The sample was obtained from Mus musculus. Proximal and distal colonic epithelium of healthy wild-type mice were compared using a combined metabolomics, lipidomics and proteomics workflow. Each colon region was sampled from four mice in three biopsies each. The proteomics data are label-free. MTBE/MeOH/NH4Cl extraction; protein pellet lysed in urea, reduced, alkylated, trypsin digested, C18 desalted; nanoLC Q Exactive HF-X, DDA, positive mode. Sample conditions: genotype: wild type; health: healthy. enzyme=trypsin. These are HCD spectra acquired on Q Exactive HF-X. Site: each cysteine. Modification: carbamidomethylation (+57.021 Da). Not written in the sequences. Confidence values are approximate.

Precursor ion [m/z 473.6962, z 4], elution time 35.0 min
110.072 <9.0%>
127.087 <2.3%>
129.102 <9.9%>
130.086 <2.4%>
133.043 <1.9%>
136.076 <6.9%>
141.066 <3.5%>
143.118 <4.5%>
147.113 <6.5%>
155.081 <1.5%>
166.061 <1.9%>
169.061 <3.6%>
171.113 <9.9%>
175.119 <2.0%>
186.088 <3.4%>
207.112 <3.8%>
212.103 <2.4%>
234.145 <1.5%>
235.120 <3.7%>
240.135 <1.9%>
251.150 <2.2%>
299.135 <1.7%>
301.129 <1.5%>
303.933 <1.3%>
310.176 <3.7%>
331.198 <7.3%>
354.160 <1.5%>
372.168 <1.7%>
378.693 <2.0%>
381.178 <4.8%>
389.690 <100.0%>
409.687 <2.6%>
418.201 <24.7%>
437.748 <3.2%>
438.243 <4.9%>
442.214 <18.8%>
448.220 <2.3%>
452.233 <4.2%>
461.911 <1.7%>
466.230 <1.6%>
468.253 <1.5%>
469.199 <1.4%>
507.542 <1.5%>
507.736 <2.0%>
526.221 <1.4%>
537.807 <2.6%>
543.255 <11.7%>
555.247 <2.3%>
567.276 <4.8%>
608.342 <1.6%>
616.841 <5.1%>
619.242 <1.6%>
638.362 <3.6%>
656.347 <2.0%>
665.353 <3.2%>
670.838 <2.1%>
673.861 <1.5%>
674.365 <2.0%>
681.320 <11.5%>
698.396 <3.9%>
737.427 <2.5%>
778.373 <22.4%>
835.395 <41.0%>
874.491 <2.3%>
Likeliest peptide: AYHPHCFTCVM(+15.99)CHR, 60%
Observed mass: 1890.756 Da
Fragment assignments:
110.072 <9.0%> Imm-H
127.087 <2.3%> unassigned
129.102 <9.9%> unassigned
130.086 <2.4%> unassigned
133.043 <1.9%> Imm-C(cam)
136.076 <6.9%> Imm-Y
141.066 <3.5%> unassigned
143.118 <4.5%> unassigned
147.113 <6.5%> unassigned
155.081 <1.5%> unassigned
166.061 <1.9%> unassigned
169.061 <3.6%> unassigned
171.113 <9.9%> unassigned
175.119 <2.0%> y1
186.088 <3.4%> unassigned
207.112 <3.8%> a2
212.103 <2.4%> unassigned
234.145 <1.5%> unassigned
235.120 <3.7%> unassigned
240.135 <1.9%> unassigned
251.150 <2.2%> unassigned
299.135 <1.7%> unassigned
301.129 <1.5%> unassigned
303.933 <1.3%> unassigned
310.176 <3.7%> unassigned
331.198 <7.3%> unassigned
354.160 <1.5%> b3-H2O
372.168 <1.7%> b3
378.693 <2.0%> unassigned
381.178 <4.8%> unassigned
389.690 <100.0%> unassigned
409.687 <2.6%> unassigned
418.201 <24.7%> unassigned
437.748 <3.2%> unassigned
438.243 <4.9%> unassigned
442.214 <18.8%> unassigned
448.220 <2.3%> unassigned
452.233 <4.2%> unassigned
461.911 <1.7%> unassigned
466.230 <1.6%> unassigned
468.253 <1.5%> unassigned
469.199 <1.4%> precursor-H2O++++
507.542 <1.5%> y11+++
507.736 <2.0%> unassigned
526.221 <1.4%> unassigned
537.807 <2.6%> unassigned
543.255 <11.7%> unassigned
555.247 <2.3%> y4-CH4SO
567.276 <4.8%> unassigned
608.342 <1.6%> unassigned
616.841 <5.1%> unassigned
619.242 <1.6%> y4
638.362 <3.6%> unassigned
656.347 <2.0%> unassigned
665.353 <3.2%> unassigned
670.838 <2.1%> unassigned
673.861 <1.5%> unassigned
674.365 <2.0%> unassigned
681.320 <11.5%> unassigned
698.396 <3.9%> unassigned
737.427 <2.5%> unassigned
778.373 <22.4%> unassigned
835.395 <41.0%> unassigned
874.491 <2.3%> unassigned
Another precursor seems to contribute: ANGTTVHVGIHPSK/3 at m/z 473.26, with y1 147.11, b2 186.09, y2 234.15, y3 331.20, y4 468.25, y6 638.36, y7 737.43, y8 874.49